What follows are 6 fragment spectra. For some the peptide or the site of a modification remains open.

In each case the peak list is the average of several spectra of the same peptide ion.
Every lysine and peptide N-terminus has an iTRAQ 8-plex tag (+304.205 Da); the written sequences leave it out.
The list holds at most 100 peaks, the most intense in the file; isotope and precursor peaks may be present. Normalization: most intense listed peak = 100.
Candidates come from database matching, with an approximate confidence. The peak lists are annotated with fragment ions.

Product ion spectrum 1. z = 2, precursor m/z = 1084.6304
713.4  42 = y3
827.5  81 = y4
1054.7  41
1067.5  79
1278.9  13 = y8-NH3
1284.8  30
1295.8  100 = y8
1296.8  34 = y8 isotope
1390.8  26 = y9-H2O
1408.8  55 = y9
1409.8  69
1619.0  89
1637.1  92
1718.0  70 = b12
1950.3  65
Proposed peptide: IDQVINQLLNDFK (90%)
Molecular formula: C84[13C]14H162N24[15N]2O28 | Protein match: (+)-neomenthol dehydrogenase (SDR1, Q9M2E2)

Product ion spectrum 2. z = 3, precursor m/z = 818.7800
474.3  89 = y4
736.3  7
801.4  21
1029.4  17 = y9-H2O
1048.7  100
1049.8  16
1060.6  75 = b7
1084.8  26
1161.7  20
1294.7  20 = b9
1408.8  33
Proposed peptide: VIEFPVASM[Oxidation]LPEEAFSVIR (60%); alternatively anything else (40%)

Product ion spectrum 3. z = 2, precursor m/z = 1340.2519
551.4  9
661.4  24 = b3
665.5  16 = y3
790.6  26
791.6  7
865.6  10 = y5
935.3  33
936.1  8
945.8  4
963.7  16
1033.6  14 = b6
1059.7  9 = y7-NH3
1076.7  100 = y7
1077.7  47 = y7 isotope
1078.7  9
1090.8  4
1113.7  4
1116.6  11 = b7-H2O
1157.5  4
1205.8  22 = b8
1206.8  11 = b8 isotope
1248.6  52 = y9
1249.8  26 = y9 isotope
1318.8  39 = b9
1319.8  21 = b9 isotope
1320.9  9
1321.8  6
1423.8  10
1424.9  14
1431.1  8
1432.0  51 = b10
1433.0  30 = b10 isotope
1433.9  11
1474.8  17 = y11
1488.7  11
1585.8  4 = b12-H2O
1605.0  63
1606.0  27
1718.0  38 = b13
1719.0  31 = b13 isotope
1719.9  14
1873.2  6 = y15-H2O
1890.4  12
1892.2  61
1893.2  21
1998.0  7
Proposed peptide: GLWQPFTALLGDNPSIDVK (99%)
Molecular formula: C110[13C]14H195N29[15N]2O34 | Protein match: ATP synthase subunit gamma, mitochondrial (ATPC, Q96250)

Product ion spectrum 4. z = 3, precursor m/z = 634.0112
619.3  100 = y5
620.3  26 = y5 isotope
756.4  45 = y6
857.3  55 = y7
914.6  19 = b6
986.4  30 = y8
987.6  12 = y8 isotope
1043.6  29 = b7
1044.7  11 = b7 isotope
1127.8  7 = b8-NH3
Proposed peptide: ILGLNVETHSENNR (90%)
Molecular formula: C73[13C]7H134N25[15N]O27

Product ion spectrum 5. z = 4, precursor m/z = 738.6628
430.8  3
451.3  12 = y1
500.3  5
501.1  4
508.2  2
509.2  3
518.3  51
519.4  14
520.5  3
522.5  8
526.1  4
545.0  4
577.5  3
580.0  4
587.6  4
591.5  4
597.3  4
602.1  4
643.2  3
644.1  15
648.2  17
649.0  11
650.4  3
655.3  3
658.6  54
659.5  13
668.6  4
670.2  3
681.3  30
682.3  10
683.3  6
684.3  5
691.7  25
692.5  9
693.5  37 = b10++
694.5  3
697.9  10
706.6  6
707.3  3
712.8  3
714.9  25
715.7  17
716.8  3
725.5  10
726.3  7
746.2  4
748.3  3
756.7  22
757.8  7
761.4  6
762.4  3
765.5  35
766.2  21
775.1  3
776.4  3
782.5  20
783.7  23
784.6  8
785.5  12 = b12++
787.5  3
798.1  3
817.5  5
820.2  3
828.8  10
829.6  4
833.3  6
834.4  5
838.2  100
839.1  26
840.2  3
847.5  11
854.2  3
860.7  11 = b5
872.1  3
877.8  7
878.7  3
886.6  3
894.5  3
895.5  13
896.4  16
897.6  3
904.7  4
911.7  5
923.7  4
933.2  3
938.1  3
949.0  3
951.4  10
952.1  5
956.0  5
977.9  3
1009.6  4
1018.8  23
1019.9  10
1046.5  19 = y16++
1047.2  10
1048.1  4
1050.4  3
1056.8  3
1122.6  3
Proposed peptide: ITLEVPTDLVALSNMPIMEEK (90%)
Molecular formula: C117[13C]14H223N29[15N]2O40S2 | Protein match: Aminopeptidase M1 (APM1, Q8VZH2)

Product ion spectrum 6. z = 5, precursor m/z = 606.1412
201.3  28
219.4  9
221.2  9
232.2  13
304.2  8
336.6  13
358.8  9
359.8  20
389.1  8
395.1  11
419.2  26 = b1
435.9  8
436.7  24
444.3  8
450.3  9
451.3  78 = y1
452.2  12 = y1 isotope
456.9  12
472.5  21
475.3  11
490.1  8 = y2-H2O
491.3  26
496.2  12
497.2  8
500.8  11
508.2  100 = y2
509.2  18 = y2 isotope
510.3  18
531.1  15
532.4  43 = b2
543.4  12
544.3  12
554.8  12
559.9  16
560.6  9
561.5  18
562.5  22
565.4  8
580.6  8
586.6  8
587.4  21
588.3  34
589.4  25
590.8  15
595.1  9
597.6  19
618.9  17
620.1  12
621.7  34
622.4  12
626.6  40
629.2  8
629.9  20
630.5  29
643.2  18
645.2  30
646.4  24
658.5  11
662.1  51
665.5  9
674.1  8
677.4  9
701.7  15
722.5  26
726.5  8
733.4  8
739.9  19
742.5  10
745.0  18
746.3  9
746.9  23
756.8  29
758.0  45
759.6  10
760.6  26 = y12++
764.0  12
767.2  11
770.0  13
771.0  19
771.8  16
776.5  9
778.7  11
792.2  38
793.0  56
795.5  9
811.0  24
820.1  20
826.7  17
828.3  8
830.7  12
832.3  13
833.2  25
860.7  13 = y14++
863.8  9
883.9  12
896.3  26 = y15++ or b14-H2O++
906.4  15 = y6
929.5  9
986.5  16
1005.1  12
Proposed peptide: NIWANDFAASLSTLQALEGIVGK (99%)
Molecular formula: C123[13C]14H220N34[15N]2O40 | Protein match: 5-methyltetrahydropteroyltriglutamate--homocysteine methyltransferase 1 (MS1, O50008)

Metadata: The sample was prepared from Arabidopsis thaliana. Precursors were fragmented using CID. Fragment m/z values are accurate only to about 0.5.